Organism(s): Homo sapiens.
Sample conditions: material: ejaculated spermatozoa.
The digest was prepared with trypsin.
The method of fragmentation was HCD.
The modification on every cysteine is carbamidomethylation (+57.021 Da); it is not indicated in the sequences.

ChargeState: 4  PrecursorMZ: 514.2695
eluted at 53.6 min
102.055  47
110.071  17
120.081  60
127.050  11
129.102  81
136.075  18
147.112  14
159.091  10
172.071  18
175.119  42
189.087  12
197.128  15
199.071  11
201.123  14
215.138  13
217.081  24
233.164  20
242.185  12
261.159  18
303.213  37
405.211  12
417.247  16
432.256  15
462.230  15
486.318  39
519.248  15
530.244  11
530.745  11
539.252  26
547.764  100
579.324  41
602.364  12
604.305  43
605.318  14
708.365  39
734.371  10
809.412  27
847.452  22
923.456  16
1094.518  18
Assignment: IKFLESEIGNNTEFEKR [secure, 98%]
Modified residues: none | Monoisotopic mass: 2053.0480 Da | Share of listed intensity explained: 69% | Cleavages seen: 11 of 16 | Species: Homo sapiens | Precursor neutral mass: 2053.049 Da | Residues whose order the peaks leave open: I1-K2, F3-E7
Peak identities: 102.055 -> E immonium | 120.081 -> F immonium | 172.071 -> int(GN) | 175.119 -> y1 | 189.087 -> int(ES-CO) | 199.071 -> int(ES-H2O) | 217.081 -> int(ES) | 233.164 -> int(FL-CO) | 242.185 -> b2 | 261.159 -> int(FL) | 303.213 -> y2 | 405.211 -> y6^2+ | 432.256 -> y3 | 462.230 -> y7^2+ | 519.248 -> y8^2+ | 539.252 -> y9-NH3^2+ | 547.764 -> y9^2+ | 579.324 -> y4 | 604.305 -> y10^2+ | 708.365 -> y5 | 809.412 -> y6 | 847.452 -> b7 | 923.456 -> y7 | 1094.518 -> y9